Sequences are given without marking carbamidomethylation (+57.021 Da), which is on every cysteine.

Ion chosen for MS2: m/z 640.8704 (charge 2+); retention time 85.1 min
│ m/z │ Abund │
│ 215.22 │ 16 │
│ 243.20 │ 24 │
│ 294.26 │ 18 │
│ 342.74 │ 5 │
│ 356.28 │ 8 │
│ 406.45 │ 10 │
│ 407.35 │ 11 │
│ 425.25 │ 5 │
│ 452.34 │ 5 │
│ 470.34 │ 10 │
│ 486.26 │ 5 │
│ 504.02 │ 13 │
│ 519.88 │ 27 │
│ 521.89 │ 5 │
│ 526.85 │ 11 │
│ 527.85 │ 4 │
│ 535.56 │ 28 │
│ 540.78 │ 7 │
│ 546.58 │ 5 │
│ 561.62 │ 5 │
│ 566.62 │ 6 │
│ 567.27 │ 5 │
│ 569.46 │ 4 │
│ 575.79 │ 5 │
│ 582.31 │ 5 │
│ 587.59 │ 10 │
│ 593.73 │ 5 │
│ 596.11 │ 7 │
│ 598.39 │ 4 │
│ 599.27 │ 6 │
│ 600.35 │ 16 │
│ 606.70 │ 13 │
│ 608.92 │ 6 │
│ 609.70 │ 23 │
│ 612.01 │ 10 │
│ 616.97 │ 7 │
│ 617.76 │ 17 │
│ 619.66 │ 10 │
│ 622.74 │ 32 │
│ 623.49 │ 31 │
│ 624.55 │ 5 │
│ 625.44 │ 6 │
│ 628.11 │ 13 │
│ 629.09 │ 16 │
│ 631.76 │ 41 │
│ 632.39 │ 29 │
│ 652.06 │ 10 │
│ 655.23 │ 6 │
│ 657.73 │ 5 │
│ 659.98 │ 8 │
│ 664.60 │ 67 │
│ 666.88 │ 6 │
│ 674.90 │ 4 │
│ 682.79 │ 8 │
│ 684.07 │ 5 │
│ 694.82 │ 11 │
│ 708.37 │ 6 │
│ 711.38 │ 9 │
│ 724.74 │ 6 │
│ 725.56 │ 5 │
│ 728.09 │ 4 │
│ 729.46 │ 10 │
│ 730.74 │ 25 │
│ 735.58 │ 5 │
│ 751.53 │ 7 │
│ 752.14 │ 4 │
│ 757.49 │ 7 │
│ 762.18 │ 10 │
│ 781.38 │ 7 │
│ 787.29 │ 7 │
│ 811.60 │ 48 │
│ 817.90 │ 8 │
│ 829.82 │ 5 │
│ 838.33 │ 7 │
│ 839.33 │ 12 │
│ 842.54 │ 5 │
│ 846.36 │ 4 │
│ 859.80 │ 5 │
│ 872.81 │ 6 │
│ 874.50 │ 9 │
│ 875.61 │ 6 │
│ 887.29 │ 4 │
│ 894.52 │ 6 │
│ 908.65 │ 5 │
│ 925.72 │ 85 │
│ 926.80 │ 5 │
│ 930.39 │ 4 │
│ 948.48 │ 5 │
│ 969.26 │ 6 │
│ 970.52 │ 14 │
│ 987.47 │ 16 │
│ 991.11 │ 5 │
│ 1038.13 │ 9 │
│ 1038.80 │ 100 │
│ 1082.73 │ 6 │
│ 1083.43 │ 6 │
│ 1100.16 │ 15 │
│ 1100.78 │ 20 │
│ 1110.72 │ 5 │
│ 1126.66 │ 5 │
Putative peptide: LEINFEQLLR(+6)
Chance of being right: 0.99
Modified residues: a heavy SILAC label on R10 | Chemical formula: C52[13C]6H95N15O17 | Calculated monoisotopic mass: 1279.7232 Da | Explained intensity: 45% | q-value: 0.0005 | Protein: Nexilin (Nexn, Q7TPW1) | Protein positions: 305-314 | Order not fixed by the main ion series: L1-E2
Assignments: 294.26: y2+ | 407.35: y3+ | 535.56: y4+ | 664.60: y5+ | 811.60: y6+ | 406.45: y6++ | 925.72: y7+ | 1038.80: y8+ | 519.88: y8++ | 243.20: b2+ | 470.34: b4+ | 874.50: b7+ | 1100.78: b9+ | 908.65: y7-NH3+ | 452.34: b4-H2O+ | 729.46: b6-NH3+ | 1082.73: b9-H2O+ | 215.22: a2+ | 631.76: p-H2O++ | 875.61: b7+ isotope | 926.80: y7+ isotope

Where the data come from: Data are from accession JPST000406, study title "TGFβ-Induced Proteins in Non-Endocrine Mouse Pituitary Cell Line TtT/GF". The sample originates from Mus musculus. Sample conditions: strain: TtT/GF; material: cultured cells; silac mix: vehicle (light) and TGFβ (heavy); fraction: fraction 4. For digestion, trypsin was used. These spectra were measured on LTQ Orbitrap. Fragment tolerance: 0.5 m/z.